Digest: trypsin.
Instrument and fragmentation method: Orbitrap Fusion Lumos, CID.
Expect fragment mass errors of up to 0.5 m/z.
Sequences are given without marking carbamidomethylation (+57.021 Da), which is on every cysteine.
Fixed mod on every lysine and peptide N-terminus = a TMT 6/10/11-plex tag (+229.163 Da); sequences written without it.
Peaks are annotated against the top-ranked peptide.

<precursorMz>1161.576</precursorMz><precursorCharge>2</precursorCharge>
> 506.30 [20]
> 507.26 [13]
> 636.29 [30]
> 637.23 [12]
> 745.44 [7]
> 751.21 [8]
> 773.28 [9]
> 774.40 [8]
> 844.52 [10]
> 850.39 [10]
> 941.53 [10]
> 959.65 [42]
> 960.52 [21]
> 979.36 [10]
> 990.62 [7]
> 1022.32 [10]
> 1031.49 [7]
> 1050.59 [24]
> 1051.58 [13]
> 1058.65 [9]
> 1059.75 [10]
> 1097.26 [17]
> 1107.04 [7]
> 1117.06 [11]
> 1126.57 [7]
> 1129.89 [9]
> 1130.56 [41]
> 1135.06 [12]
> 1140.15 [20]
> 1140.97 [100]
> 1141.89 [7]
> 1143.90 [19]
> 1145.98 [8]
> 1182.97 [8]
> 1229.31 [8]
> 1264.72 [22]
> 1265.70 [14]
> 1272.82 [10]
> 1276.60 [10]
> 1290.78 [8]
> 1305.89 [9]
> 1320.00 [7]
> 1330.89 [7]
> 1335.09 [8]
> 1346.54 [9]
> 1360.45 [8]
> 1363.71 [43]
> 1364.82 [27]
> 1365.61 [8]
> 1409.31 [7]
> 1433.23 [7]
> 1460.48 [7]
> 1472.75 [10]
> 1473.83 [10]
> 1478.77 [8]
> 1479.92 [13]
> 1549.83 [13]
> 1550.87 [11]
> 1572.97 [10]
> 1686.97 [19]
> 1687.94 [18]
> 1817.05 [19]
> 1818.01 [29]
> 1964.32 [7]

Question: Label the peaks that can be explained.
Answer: y5 (636.29) | y6 (751.21) | y7 (850.39) | y9 (1050.59) | y11 (1264.72) | y12 (1363.71) | y13 (1478.77) | y14 (1549.83) | y17 (1817.05) | b2 (506.30) | b6 (844.52) | b7 (959.65) | b8 (1058.65) | b10 (1272.82) | b12 (1472.75) | b14 (1686.97) | b7-H2O (941.53) | a5 (745.44) | y5 iso1 (637.23) | b7 iso1 (960.52) | y9 iso1 (1051.58) | y11 iso1 (1265.70) | y12 iso1 (1364.82) | b12 iso1 (1473.83) | y14 iso1 (1550.87) | b14 iso1 (1687.94)

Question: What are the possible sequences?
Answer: EFPGLADVTIAEVDCTAER
Posterior probability: 0.99
Alternatives: none close

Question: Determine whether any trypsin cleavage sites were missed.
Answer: No.

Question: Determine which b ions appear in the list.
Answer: b2, b6, b7, b8, b10, b12 and b14.